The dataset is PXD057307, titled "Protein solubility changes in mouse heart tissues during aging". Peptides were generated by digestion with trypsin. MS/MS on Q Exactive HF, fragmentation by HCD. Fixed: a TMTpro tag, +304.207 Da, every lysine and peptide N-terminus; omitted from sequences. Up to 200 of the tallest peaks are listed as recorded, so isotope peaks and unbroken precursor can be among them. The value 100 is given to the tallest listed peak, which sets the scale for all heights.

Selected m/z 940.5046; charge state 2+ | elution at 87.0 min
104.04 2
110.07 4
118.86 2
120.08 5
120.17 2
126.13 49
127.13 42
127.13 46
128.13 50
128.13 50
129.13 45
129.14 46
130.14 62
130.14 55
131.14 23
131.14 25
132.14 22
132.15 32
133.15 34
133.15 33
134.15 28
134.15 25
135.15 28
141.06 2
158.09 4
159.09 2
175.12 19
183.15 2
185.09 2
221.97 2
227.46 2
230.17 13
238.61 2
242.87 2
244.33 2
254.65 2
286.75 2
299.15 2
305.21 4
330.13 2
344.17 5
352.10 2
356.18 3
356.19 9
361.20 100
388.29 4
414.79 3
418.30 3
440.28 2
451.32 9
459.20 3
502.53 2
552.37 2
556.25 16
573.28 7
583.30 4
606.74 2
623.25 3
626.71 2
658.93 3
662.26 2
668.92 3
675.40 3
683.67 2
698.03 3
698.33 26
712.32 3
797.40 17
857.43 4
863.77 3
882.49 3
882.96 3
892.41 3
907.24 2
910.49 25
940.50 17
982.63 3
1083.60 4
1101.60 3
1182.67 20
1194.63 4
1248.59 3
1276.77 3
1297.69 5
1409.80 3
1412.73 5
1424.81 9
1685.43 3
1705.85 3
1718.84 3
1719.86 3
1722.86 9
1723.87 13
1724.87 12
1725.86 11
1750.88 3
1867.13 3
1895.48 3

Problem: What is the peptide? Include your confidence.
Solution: YDDVLINGLPDWR (secure)

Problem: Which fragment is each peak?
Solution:
126.13: reporter ion
127.13: reporter ion
127.13: reporter ion
128.13: reporter ion
128.13: reporter ion
129.13: reporter ion
129.14: reporter ion
130.14: reporter ion
130.14: reporter ion
131.14: reporter ion
131.14: reporter ion
132.14: reporter ion
132.15: reporter ion
133.15: reporter ion
133.15: reporter ion
134.15: reporter ion
134.15: reporter ion
135.15: reporter ion
158.09: y1-NH3
159.09: imm(W)
175.12: y1
305.21: tag ion
330.13: internal-DDV
344.17: y2-NH3
361.20: y2
440.28: a1
459.20: y3-NH3
556.25: y4-NH3
573.28: y4
583.30: b2
698.33: b3
797.40: b4
857.43: y7
882.49: a5
910.49: b5
940.50: parent(2+)
1083.60: y9
1182.67: y10
1194.63: b8
1297.69: y11
1412.73: y12

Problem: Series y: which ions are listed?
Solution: y1, y2, y4, y7, y9, y10, y11 and y12.

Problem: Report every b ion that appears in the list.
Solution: b2, b3, b4, b5 and b8.